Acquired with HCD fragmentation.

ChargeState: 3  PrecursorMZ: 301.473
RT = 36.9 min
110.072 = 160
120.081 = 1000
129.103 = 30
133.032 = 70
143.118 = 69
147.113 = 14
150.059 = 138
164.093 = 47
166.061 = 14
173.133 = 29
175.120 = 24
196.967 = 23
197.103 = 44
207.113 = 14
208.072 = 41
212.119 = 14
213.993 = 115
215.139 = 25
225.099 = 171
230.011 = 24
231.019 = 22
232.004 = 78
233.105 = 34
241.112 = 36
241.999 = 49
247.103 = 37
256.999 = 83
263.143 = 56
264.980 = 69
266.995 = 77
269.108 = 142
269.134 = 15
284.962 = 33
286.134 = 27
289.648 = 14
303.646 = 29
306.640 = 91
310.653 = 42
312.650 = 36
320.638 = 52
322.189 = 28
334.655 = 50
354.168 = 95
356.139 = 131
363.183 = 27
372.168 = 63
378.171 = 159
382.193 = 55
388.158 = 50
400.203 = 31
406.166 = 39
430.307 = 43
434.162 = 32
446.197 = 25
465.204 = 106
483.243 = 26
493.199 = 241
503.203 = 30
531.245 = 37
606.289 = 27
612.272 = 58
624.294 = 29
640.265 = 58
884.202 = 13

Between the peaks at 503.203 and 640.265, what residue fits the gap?
Measured gap 137.062 versus residue mass 137.059: a match to histidine (H).

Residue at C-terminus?
M = methionine.

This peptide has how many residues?
Residues: 7.

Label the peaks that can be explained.
y1 +M	150.059
y2 +L	263.143
y3 +H	400.203
y4 +M	531.245
y5 2+ +H	334.655
y6 2+ +S	378.171
b3 +FSH	372.168
b4 +M	503.203
b5 +H	640.265
b5 2+	320.638
y3-H2O	382.193
a2	207.113
a5	612.272
internal-SH-CO	197.103
internal-SH	225.099
internal-HM-CO	241.112
internal-HM	269.108
internal-SHM	356.139
internal-HMH	406.166
internal-SHMH	493.199
imm(H)	110.072
imm(F)	120.081

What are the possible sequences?
FSHMHLM (very strong)

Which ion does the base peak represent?
Peak m/z 120.081 -> imm(F): the immonium ion of phenylalanine.

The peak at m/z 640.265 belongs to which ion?
Identity of m/z 640.265: b5 - the first 5 residues (FSHMH), charge 1+.

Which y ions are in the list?
y1, y2, y3, y4, y5 and y6.

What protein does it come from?
S-adenosylmethionine sensor upstream of mTORC1 (SAMTOR, Q1RMZ1), residues 310 to 316.